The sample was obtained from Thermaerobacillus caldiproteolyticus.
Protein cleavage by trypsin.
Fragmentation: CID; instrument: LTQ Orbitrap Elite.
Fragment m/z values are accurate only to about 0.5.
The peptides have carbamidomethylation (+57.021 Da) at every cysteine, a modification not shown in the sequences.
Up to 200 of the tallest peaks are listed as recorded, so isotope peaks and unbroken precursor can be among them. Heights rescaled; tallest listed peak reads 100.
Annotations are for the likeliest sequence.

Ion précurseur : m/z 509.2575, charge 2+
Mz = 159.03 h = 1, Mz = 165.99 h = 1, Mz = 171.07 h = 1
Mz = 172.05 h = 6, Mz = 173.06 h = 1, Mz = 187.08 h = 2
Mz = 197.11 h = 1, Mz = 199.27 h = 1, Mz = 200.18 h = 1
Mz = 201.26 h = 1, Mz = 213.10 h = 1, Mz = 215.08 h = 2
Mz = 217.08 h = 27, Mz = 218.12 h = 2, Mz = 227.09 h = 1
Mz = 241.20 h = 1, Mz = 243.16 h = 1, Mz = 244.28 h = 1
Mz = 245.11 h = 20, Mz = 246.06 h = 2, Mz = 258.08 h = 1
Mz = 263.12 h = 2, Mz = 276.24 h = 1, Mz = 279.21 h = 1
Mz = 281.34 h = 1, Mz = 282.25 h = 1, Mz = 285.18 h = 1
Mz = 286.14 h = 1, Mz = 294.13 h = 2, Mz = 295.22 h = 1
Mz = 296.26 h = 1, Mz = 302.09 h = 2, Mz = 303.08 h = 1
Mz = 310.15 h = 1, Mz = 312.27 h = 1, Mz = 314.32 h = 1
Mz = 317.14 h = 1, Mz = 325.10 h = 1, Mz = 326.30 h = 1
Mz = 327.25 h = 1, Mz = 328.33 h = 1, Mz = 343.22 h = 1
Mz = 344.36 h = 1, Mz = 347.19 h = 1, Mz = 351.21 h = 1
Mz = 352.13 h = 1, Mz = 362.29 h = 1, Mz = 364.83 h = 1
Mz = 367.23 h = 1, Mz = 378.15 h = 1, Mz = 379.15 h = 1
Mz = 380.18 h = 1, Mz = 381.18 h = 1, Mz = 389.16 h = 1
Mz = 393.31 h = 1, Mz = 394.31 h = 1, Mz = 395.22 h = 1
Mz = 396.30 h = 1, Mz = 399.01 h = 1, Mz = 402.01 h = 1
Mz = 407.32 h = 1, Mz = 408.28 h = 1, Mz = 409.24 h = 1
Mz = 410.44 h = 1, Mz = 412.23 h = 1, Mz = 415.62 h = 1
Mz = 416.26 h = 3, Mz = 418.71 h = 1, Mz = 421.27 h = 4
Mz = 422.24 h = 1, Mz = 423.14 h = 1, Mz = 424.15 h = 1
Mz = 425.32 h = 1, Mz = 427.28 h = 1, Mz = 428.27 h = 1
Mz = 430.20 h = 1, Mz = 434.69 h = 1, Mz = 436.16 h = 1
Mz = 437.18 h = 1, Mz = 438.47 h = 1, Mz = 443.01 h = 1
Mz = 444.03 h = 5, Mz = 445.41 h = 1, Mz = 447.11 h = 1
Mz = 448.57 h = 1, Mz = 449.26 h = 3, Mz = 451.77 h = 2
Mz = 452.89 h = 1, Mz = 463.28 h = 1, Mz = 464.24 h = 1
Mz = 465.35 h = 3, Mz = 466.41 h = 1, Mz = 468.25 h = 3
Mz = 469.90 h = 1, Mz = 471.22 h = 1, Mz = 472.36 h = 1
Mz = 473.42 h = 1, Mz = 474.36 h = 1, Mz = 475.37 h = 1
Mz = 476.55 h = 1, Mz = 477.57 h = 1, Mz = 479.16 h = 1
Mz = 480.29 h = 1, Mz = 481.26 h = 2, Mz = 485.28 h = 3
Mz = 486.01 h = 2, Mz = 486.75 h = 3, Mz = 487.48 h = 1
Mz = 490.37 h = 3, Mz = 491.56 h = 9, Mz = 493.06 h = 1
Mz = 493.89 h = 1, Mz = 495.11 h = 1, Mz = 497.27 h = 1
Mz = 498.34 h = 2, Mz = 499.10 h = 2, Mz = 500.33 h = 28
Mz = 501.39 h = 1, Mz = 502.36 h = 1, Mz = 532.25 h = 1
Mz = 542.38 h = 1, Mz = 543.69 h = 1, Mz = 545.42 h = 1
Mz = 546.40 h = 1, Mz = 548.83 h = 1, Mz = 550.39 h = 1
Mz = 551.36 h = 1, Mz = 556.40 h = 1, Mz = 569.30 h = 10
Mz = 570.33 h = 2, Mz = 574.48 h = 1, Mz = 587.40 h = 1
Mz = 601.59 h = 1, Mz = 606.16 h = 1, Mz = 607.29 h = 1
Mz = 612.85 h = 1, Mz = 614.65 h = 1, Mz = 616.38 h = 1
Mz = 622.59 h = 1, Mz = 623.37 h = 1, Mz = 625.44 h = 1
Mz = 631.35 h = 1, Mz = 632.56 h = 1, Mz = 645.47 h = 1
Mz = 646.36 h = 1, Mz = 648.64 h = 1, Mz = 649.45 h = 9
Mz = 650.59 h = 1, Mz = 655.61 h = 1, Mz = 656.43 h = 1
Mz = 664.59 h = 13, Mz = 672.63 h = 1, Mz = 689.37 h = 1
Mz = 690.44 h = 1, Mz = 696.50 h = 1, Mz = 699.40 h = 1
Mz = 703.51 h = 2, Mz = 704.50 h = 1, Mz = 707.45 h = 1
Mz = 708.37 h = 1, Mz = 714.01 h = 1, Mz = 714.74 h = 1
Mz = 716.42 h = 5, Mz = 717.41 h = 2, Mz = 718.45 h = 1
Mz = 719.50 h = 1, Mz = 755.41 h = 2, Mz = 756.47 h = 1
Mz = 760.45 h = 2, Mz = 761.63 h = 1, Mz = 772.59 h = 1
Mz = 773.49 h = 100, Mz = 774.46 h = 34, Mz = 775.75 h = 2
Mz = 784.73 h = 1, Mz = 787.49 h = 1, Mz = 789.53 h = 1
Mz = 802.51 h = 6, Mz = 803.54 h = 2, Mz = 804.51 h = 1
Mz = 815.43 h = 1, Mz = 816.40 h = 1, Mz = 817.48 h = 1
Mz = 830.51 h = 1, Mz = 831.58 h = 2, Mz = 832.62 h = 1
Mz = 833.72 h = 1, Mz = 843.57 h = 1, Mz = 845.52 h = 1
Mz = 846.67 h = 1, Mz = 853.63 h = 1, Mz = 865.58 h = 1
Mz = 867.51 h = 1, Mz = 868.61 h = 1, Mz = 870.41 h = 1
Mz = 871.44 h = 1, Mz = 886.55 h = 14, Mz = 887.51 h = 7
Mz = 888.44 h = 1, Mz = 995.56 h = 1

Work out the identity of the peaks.
a2	217.08
b2	245.11
b3	302.09
a4	421.27
b4	449.26
y4	468.25
precursor-H2O(2+)	500.33
y5	569.30
y5 13C	570.33
y6	716.42
y6 13C	717.41
y7	773.49
y7 13C	774.46
y8	886.55
y8 13C	887.51

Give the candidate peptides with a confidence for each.
MLGFTGTYK - secure

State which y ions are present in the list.
y4, y5, y6, y7 and y8.

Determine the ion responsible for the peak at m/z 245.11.
The peak at m/z 245.11 is assigned to b2, which represents the first 2 residues (ML), charge 1+.

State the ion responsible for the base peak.
The signal at m/z 773.49 is annotated y7: the last 7 residues (GFTGTYK), charge 1+.

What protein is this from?
Purine nucleoside phosphorylase DeoD-type (deoD, A0A7V9Z7B6), residues 45 to 53.